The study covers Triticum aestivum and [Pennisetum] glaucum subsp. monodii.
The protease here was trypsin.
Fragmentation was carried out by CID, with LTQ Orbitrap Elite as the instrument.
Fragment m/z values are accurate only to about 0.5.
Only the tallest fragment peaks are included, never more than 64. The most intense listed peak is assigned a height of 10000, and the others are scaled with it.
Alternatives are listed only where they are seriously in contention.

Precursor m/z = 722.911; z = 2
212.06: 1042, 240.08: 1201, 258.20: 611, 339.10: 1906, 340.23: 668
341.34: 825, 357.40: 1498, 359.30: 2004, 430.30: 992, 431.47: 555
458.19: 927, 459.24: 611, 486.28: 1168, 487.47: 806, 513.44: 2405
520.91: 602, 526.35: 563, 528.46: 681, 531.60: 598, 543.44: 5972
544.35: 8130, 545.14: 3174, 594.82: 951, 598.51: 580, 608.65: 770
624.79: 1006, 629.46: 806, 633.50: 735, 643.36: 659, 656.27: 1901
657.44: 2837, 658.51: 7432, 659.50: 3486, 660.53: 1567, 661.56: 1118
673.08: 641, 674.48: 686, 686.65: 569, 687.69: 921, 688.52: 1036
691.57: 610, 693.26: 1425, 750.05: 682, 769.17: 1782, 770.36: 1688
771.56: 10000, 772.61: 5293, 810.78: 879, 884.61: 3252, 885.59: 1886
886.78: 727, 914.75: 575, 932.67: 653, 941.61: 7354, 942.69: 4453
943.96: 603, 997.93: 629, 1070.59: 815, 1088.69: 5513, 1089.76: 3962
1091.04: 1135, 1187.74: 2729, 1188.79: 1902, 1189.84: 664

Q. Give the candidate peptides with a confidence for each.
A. QEVFGLLDLAALR [0.99]

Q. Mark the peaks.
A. b2-H2O (240.08), b2 (258.20), b3-H2O (339.10), y3-H2O (341.34), b3 (357.40), y3 (359.30), y4 (430.30), b4-H2O (486.28), y5-NH3 (526.35), y5 (543.44), b6-NH3 (657.44), y6 (658.51), y6 iso1 (659.50), b6 (674.48), y7 (771.56), y7 iso1 (772.61), y8 (884.61), y8 iso1 (885.59), y9 (941.61), y9 iso1 (942.69), y10-H2O (1070.59), y10 (1088.69), y10 iso1 (1089.76), y11 (1187.74), y11 iso1 (1188.79)

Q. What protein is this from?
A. FAD-binding PCMH-type domain-containing protein (CFC21_099081, A0A9R1LYH4, Triticum aestivum), residues 117 to 129 (not unique: other genes encoding it, 1).

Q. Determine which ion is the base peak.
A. At m/z 771.56 the ion is y7, which denotes the last 7 residues (LDLAALR), charge 1+.

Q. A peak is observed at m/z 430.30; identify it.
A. The peak at m/z 430.30 comes from y4, that is, the last 4 residues (AALR), charge 1+.